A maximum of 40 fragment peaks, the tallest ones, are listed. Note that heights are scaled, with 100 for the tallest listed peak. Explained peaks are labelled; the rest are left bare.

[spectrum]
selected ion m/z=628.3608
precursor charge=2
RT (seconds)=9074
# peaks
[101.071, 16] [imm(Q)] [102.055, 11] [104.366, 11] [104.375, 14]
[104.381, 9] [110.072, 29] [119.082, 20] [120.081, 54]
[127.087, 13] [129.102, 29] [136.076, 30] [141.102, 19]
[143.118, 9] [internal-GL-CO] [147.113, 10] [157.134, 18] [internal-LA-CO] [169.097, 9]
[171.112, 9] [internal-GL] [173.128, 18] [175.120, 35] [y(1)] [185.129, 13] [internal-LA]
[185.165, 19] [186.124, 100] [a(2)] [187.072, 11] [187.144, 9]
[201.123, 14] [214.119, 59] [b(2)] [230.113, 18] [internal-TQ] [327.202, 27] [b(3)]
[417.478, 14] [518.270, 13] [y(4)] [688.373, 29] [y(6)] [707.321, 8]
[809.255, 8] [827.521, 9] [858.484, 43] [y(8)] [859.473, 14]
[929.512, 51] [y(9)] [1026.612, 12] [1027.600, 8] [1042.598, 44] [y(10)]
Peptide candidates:
1) NVLAGLGLTQNR, 99%
Modified residues: none | Chemical formula: C53H94N18O17 | Theoretical neutral mass: 1254.7044 Da | Precursor mass error: +2.1 ppm | Matched intensity: 55% | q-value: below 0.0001 | Protein's organism: Bordetella bronchiseptica | Measured neutral mass: 1254.707 Da | Order taken from the database: N1-V2, G5-L6, G7-L8, T9-N11

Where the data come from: The sample is from Bordetella bronchiseptica. Sample conditions: material: cells; medium: Stainer-Scholte medium. The protease here was trypsin. Analysis was carried out on Q Exactive.